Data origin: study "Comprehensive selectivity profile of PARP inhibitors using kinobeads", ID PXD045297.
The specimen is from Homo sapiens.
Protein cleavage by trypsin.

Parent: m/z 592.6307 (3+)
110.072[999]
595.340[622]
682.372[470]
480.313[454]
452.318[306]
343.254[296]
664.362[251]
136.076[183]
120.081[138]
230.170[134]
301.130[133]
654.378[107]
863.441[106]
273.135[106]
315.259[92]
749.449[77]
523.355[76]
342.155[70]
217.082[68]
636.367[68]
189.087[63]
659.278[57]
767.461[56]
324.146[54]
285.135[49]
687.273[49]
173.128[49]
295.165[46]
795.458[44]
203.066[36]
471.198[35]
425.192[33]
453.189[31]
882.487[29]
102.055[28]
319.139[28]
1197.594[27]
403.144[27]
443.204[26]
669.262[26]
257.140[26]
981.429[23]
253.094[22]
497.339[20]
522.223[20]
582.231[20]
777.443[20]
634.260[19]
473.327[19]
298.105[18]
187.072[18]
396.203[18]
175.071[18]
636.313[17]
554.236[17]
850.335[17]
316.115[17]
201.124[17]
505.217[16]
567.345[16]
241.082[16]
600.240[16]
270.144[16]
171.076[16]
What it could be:
1) [+229.1629]-LHDSISEEGFHYL 99%
Calculated monoisotopic mass: 1774.8729 Da
Error: -1.5 ppm
Intensity explained: 86%
Bond coverage: 9 of 12
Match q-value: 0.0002
Peptide ends: one end was not made by the enzyme
What each peak is: {"102.055": "imm(E)", "110.072": "imm(H)", "120.081": "imm(F)", "136.076": "imm(Y)", "173.128": "internal SI-CO", "175.071": "internal DS-CO", "187.072": "internal EG", "189.087": "internal SE-CO", "201.124": "internal SI", "203.066": "internal DS", "217.082": "internal SE", "230.170": "cleaved tag", "253.094": "internal HD", "257.140": "internal FH-CO", "273.135": "internal HY-CO", "285.135": "internal FH", "295.165": "y2", "298.105": "internal EEG-H2O", "301.130": "internal HY", "315.259": "a1", "316.115": "internal EEG", "342.155": "internal GFH", "343.254": "b1", "403.144": "internal SEEG", "452.318": "a2", "471.198": "internal EGFH", "480.313": "b2", "505.217": "internal GFHY", "567.345": "a3", "595.340": "b3", "636.313": "y5", "654.378": "a4", "664.362": "b4-H2O", "682.372": "b4", "767.461": "a5", "777.443": "b5-H2O", "795.458": "b5", "882.487": "b6", "981.429": "y8", "1197.594": "b9"}